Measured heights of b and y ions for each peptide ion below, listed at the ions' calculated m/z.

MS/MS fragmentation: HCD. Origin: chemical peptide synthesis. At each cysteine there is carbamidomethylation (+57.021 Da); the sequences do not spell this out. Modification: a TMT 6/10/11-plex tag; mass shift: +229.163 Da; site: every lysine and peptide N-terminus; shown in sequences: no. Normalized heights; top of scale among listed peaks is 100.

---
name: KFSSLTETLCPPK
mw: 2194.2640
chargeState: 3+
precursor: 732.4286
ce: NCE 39
ms2:
  376.276: 100  # y1
  473.328: 99  # y2
  570.381: 97  # y3
  626.371: 70  # b7(2+)
  676.895: 59  # b8(2+)
  733.437: 40  # b9(2+)
  561.850: 39  # b6(2+)
  511.326: 31  # b5(2+)
  454.784: 30  # b4(2+)
  730.412: 29  # y4
  285.694: 26  # y3(2+)
  237.168: 10  # y2(2+)
  411.268: 10  # b3(2+)
  587.428: 9  # b1
  1251.735: 6  # b7
  908.561: 5  # b4
  1021.645: 5  # b5
  294.218: 4  # b1(2+)
  734.497: 4  # b2
  843.496: 4  # y5
  1352.783: 4  # b8
  367.752: 3  # b2(2+)
  813.452: 3  # b10(2+)
  1122.692: 3  # b6
  365.710: 2  # y4(2+)
  821.529: 2  # b3
  944.544: 2  # y6
  1465.867: 1  # b9

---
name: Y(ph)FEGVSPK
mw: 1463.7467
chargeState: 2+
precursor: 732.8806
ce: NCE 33
ms2:
  473.328: 100  # y2
  560.361: 57  # y3
  473.200: 38  # b1
  716.450: 33  # y5
  749.311: 33  # b3
  905.401: 29  # b5
  376.276: 22  # y1
  806.332: 15  # b4
  620.268: 13  # b2
  845.493: 13  # y6
  992.433: 10  # b6
  992.561: 10  # y7
  659.429: 9  # y4
  1089.486: 2  # b7

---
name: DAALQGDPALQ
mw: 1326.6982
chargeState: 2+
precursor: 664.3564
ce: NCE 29
ms2:
  147.076: 100  # y1
  900.462: 98  # b7
  260.160: 51  # y2
  345.197: 44  # b1
  600.355: 38  # b4
  1068.552: 36  # b9
  428.250: 30  # y4
  728.414: 22  # b5
  487.271: 19  # b3
  1181.636: 16  # b10
  785.435: 9  # b6
  416.234: 7  # b2